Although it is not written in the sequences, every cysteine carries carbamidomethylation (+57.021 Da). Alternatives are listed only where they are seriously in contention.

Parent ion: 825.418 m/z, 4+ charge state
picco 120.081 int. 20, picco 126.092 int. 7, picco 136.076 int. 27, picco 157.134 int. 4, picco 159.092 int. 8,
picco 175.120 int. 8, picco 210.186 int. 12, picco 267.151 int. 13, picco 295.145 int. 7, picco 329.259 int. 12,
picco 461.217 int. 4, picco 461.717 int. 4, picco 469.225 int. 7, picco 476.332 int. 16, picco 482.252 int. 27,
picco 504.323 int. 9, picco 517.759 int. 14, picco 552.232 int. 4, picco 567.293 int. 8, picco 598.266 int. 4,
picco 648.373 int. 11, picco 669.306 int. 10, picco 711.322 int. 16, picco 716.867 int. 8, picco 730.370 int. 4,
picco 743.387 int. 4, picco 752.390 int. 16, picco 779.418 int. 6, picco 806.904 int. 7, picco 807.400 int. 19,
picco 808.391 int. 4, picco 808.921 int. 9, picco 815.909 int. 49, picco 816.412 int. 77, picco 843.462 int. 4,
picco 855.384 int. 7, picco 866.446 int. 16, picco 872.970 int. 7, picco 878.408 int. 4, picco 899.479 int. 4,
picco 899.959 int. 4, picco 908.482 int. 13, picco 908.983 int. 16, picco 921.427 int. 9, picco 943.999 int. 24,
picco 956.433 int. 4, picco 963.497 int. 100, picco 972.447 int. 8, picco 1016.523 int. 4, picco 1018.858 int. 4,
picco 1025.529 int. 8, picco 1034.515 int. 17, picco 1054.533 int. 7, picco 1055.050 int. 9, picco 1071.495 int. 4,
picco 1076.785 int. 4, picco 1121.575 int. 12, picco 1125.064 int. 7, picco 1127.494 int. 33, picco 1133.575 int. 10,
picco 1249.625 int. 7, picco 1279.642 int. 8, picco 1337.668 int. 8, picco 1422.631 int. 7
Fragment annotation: y1 (175.120), y6 (648.373), y7 (779.418), y8 (866.446), y9 (963.497), y9++ (482.252), y11 (1121.575), y13 (1249.625), b8 (921.427), b8++ (461.217), b9 (1034.515), b9++ (517.759), b10 (1133.575), b10++ (567.293), b12++ (716.867), b13++ (752.390), b14++ (808.921), b15++ (872.970), b16++ (908.482), b17++ (943.999), b18++ (1025.529), y10-H2O (1016.523), b13-H2O++ (743.387), b16-H2O++ (899.479), b16-NH3++ (899.959), imm. F (120.081), imm. K(ac)-NH3 (126.092), imm. Y (136.076), b8++ isotope (461.717), b16++ isotope (908.983)
ID: EHHFEGIALVEK(ac)ALQAAYGASAPSMTSATLR
Confidence in the match: 99%
PTMs: acetylation on K12
Elemental formula: C145H228N40O46S
Cleavages seen: 16 of 30
Taxon: Homo sapiens
Observed mass: 3297.643 Da
Stretches of unproven order: E1-A8, E11-K12, G19-A20, S21-A22, T26-L30

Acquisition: Species sampled: Homo sapiens. The proteins had been digested by trypsin. The spectra were recorded with HCD fragmentation.